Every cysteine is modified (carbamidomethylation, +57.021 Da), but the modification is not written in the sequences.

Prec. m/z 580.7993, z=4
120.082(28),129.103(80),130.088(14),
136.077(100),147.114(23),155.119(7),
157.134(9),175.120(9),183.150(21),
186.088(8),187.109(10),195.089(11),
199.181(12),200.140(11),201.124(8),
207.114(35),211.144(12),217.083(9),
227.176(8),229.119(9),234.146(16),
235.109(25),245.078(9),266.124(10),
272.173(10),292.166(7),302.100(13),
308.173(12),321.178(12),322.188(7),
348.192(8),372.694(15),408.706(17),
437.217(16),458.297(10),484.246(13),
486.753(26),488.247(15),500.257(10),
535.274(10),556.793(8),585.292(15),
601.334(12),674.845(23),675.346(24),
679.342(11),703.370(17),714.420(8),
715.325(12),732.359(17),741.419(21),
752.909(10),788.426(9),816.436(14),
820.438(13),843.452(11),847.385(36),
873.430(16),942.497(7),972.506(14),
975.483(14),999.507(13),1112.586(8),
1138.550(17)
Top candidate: VGHALHELDPLYKDFTYSSK
Conf.: 99%
Precursor error: +6.3 ppm
Explained intensity: 60%
Backbone bonds with an ion: 13 of 19
Measured neutral mass: 2319.168 Da
Order taken from the database: V1-H6, L8-D9
Peak annotations:
136.077 immonium Y
129.103 a2
847.385 y7
120.082 immonium F
486.753 b9++
675.346 y11++ isotope
674.845 y11++
147.114 y1
183.150 internal-PL-CO
732.359 y6
1138.550 y9
234.146 y2
488.247 y8++
585.292 y5
372.694 b7++
130.088 y1-NH3
975.483 y8
972.506 b9
484.246 y4
211.144 internal-PL
715.325 y6-NH3
308.173 b6++
321.178 y3
195.089 internal-GH
535.274 b10++
266.124 internal-GHA
229.119 internal-LD
201.124 internal-LD-CO
292.166 internal-YK
322.188 internal-HAL

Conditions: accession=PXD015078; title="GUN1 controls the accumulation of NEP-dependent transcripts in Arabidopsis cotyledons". The sample material stems from Arabidopsis thaliana. Protease used: trypsin. Instrument: Q Exactive.